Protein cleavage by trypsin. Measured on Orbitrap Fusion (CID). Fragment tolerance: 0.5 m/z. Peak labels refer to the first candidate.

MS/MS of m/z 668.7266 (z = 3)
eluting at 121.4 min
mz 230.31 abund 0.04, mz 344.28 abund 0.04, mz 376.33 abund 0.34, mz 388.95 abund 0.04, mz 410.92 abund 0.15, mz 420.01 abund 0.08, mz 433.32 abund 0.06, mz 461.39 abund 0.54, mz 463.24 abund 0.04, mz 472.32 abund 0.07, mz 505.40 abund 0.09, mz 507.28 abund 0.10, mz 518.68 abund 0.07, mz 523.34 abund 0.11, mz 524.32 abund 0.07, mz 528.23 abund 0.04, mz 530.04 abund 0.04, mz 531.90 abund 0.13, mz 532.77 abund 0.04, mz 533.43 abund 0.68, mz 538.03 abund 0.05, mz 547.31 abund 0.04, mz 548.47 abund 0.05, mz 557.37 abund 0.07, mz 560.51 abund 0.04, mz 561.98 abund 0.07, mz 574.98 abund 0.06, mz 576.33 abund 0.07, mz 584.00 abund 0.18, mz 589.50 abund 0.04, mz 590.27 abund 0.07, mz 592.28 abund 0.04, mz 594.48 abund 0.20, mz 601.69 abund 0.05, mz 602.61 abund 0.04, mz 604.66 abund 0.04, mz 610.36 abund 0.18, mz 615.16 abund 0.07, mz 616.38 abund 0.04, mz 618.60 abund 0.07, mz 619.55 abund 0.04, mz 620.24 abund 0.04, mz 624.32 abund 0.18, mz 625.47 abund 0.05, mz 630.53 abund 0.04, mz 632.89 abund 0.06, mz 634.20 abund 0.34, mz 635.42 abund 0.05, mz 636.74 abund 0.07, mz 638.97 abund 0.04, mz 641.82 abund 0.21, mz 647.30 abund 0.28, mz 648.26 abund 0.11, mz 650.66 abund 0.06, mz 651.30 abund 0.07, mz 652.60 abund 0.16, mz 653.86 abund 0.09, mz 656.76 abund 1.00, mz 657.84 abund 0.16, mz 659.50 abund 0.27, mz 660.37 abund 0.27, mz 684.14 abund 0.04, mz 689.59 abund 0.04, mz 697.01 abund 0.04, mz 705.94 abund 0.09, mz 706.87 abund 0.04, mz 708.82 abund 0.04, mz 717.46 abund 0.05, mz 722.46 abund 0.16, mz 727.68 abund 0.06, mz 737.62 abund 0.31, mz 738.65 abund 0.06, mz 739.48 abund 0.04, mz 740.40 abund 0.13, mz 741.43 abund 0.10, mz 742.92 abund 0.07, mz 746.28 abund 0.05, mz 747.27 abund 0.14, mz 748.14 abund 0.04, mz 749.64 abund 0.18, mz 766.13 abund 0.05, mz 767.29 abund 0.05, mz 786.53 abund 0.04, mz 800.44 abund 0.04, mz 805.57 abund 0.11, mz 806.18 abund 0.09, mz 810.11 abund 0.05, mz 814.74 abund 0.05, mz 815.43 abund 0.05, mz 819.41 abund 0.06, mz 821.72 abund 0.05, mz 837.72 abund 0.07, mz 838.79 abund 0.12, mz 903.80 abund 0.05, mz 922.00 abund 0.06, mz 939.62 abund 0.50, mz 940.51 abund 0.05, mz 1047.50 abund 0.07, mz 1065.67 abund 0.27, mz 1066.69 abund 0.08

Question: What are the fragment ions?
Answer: y1 +K(tmt) = 376.33; y2 +M = 507.28; y3 +S = 594.48; y4 +Q = 722.46; y7 +PM(ox)V = 1065.67; y7 2+ = 533.43; y8 2+ +T = 584.00; y9 2+ +T = 634.20; b5 = 737.62; b7 +TT = 939.62; b10 2+ +PM(ox)V = 641.82; b11 2+ +Q = 705.94; b12 2+ +S = 749.64; b7-H2O 2+ = 461.39; b13-H2O 2+ = 806.18; b5 iso1 = 738.65; b7 iso1 = 940.51; y7 iso1 = 1066.69

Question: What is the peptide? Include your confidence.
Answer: {"(tmt)-APILITTPM(ox)VQSMK(tmt)": "confident, 99%"}

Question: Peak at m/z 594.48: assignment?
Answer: At m/z 594.48: y3, corresponding to the last 3 residues (SMK), charge 1+.

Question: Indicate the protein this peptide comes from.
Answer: NAD(P) transhydrogenase, mitochondrial (PAPYR_8461, B0F474), residues 804 to 817.

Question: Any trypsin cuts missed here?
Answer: No missed sites.

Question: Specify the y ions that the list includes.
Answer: y1, y2, y3, y4, y7, y8 and y9.